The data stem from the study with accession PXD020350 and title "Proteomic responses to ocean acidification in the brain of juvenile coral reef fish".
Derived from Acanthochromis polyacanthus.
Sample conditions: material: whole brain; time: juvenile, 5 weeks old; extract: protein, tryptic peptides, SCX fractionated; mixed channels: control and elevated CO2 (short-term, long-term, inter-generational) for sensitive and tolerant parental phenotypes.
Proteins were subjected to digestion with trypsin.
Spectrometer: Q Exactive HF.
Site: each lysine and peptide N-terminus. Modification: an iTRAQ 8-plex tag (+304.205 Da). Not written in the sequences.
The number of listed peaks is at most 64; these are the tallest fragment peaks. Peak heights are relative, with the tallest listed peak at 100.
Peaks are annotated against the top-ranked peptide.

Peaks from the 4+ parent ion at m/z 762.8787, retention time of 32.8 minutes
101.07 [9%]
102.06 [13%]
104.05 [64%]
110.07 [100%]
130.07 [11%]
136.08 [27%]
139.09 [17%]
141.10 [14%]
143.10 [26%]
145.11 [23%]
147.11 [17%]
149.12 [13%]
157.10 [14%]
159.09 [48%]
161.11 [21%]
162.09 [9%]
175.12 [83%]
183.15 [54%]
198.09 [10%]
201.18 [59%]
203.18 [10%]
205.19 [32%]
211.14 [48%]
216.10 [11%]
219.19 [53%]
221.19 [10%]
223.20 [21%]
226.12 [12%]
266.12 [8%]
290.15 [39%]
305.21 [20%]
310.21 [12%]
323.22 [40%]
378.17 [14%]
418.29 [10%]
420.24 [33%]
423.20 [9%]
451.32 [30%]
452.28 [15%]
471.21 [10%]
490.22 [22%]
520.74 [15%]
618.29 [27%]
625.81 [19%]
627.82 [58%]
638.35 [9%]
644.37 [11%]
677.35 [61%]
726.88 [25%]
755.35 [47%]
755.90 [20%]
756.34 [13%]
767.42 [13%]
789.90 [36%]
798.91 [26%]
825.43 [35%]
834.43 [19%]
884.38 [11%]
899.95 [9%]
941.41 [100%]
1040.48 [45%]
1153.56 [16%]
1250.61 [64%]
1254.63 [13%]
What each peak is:
175.12: y1
290.15: y2
490.22: y4
618.29: y5
755.35: y6
378.17: y6(2+)
884.38: y7
941.41: y8
471.21: y8(2+)
1040.48: y9
520.74: y9(2+)
1153.56: y10
1250.61: y11
625.81: y11(2+)
420.24: b1
1254.63: b8
627.82: b8(2+)
677.35: b9(2+)
726.88: b10(2+)
798.91: b12(2+)
834.43: b13(2+)
899.95: b14(2+)
789.90: b12-H2O(2+)
825.43: b13-H2O(2+)
157.10: internal-VG
183.15: internal-PL-CO
198.09: internal-GSA-H2O
211.14: internal-PL
216.10: internal-GSA
266.12: internal-HQ
310.21: internal-PLV
423.20: internal-VGEH
101.07: Imm-Q
102.06: Imm-E
104.05: Imm-M
110.07: Imm-H
136.08: Imm-Y
305.21: cleaved tag
Peptide call: DGRDYITEVVGSAMPLVGEHQAEDR
Est. probability: 99%
PTMs: only the fixed ones | Intensity explained: 69% | Bonds covered: 16 of 24 | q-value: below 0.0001 | From protein: Synapsin-1 (A0A3Q1EWT8) | Protein positions: 367-391 | Species: Acanthochromis polyacanthus | Neutral mass: 3047.486 Da